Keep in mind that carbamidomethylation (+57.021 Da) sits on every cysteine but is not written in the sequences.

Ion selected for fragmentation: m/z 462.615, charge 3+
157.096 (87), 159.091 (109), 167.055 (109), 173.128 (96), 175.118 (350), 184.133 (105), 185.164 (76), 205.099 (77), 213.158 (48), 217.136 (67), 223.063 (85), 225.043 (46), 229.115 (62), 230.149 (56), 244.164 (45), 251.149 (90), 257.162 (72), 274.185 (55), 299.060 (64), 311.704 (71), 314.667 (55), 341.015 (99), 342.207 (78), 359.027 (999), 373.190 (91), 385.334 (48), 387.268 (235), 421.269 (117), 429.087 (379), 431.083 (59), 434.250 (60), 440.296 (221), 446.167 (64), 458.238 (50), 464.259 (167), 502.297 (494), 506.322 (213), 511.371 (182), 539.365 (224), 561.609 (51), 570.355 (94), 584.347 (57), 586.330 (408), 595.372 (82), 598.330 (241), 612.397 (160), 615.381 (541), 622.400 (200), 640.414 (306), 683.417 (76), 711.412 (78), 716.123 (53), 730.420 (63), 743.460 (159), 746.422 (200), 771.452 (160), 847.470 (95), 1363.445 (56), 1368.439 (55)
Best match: RLLGVTMLDIVR
Certainty: near certain, 99%
Formula: C61H112N18O16S
Theoretical neutral mass: 1384.8224 Da
Bonds covered: 8 of 11
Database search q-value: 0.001
Measured neutral mass: 1384.823 Da
Order not shown by the fragments: R1-G4
Explained peaks:
* 175.118 = y1
* 257.162 = y2-NH3
* 274.185 = y2
* 311.704 = b6-H2O 2+
* 387.268 = y3
* 440.296 = b4
* 502.297 = y4
* 511.371 = a5
* 539.365 = b5
* 615.381 = y5
* 622.400 = b6-H2O
* 640.414 = b6
* 743.460 = a7
* 746.422 = y6
* 771.452 = b7
* 847.470 = y7

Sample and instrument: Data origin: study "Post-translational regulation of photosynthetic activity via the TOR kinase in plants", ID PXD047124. The sample was sourced from Nicotiana benthamiana. Recorded for this sample: material: leaf; treatment: vehicle (DMSO). Cleavage enzyme: trypsin. These are HCD spectra acquired on Q Exactive.